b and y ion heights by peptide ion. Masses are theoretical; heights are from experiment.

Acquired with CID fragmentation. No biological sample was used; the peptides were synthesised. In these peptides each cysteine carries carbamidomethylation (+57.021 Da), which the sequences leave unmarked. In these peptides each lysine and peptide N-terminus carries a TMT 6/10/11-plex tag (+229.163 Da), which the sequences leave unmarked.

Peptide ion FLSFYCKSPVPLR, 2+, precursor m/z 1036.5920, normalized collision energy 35
pico m/z 1898.065, int. 21 (b12) | pico m/z 1695.945, int. 51 (y12) | pico m/z 1687.928, int. 44 (b10) | pico m/z 1588.860, int. 2 (b9) | pico m/z 1582.861, int. 73 (y11) |
pico m/z 1495.829, int. 33 (y10) | pico m/z 1491.807, int. 25 (b8) | pico m/z 1404.775, int. 24 (b7) | pico m/z 1348.761, int. 50 (y9) | pico m/z 1185.698, int. 44 (y8) |
pico m/z 1047.517, int. 8 (b6) | pico m/z 1025.667, int. 14 (y7) | pico m/z 949.536, int. 39 (b12++) | pico m/z 892.994, int. 4 (b11++) | pico m/z 887.486, int. 28 (b5) |
pico m/z 848.476, int. 36 (y12++) | pico m/z 844.468, int. 100 (b10++) | pico m/z 794.934, int. 7 (b9++) | pico m/z 791.934, int. 22 (y11++) | pico m/z 748.418, int. 11 (y10++) |
pico m/z 746.407, int. 30 (b8++) | pico m/z 724.423, int. 19 (b4) | pico m/z 702.891, int. 15 (b7++) | pico m/z 674.884, int. 6 (y9++) | pico m/z 668.409, int. 29 (y6) |
pico m/z 593.352, int. 2 (y8++) | pico m/z 581.377, int. 23 (y5) | pico m/z 577.355, int. 34 (b3) | pico m/z 513.337, int. 4 (y7++) | pico m/z 490.323, int. 41 (b2) |
pico m/z 385.256, int. 20 (y3) | pico m/z 377.239, int. 39 (b1)

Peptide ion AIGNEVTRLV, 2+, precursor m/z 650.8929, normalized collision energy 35
pico m/z 1070.616, int. 4 (b8) | pico m/z 1000.579, int. 45 (y9) | pico m/z 914.514, int. 17 (b7) | pico m/z 887.495, int. 53 (y8) | pico m/z 830.473, int. 11 (y7) |
pico m/z 813.467, int. 51 (b6) | pico m/z 716.430, int. 10 (y6) | pico m/z 714.398, int. 82 (b5) | pico m/z 592.353, int. 80 (b9++) | pico m/z 587.388, int. 100 (y5) |
pico m/z 585.356, int. 26 (b4) | pico m/z 535.811, int. 78 (b8++) | pico m/z 500.793, int. 2 (y9++) | pico m/z 488.319, int. 14 (y4) | pico m/z 471.313, int. 13 (b3) |
pico m/z 415.740, int. 5 (y7++) | pico m/z 414.291, int. 22 (b2) | pico m/z 387.271, int. 9 (y3) | pico m/z 358.719, int. 2 (y6++) | pico m/z 301.207, int. 39 (b1) |
pico m/z 294.197, int. 2 (y5++) | pico m/z 231.170, int. 5 (y2)

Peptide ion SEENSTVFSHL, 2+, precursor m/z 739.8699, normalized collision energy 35
pico m/z 1210.579, int. 97 (b9) | pico m/z 1162.537, int. 3 (y10) | pico m/z 1123.547, int. 95 (b8) | pico m/z 1033.495, int. 5 (y9) | pico m/z 976.478, int. 100 (b7) |
pico m/z 904.452, int. 6 (y8) | pico m/z 877.410, int. 35 (b6) | pico m/z 790.409, int. 3 (y7) | pico m/z 776.362, int. 9 (b5) | pico m/z 703.377, int. 6 (y6) |
pico m/z 689.330, int. 17 (b4) | pico m/z 674.323, int. 96 (b10++) | pico m/z 602.330, int. 10 (y5) | pico m/z 581.772, int. 3 (y10++) | pico m/z 575.287, int. 13 (b3) |
pico m/z 503.261, int. 32 (y4) | pico m/z 452.730, int. 1 (y8++) | pico m/z 446.245, int. 8 (b2) | pico m/z 356.193, int. 23 (y3) | pico m/z 317.202, int. 3 (b1) |
pico m/z 269.161, int. 31 (y2)

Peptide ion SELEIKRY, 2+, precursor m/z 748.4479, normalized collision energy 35
pico m/z 1179.693, int. 8 (y7) | pico m/z 1158.714, int. 8 (b6) | pico m/z 1050.651, int. 25 (y6) | pico m/z 937.567, int. 12 (y5) | pico m/z 808.524, int. 39 (y4) |
pico m/z 801.456, int. 7 (b5) | pico m/z 695.440, int. 10 (y3) | pico m/z 688.371, int. 51 (b4) | pico m/z 657.911, int. 100 (b7++) | pico m/z 590.350, int. 6 (y7++) |
pico m/z 579.860, int. 15 (b6++) | pico m/z 559.329, int. 13 (b3) | pico m/z 525.829, int. 26 (y6++) | pico m/z 446.245, int. 31 (b2) | pico m/z 404.766, int. 6 (y4++) |
pico m/z 338.182, int. 3 (y2) | pico m/z 317.202, int. 8 (b1)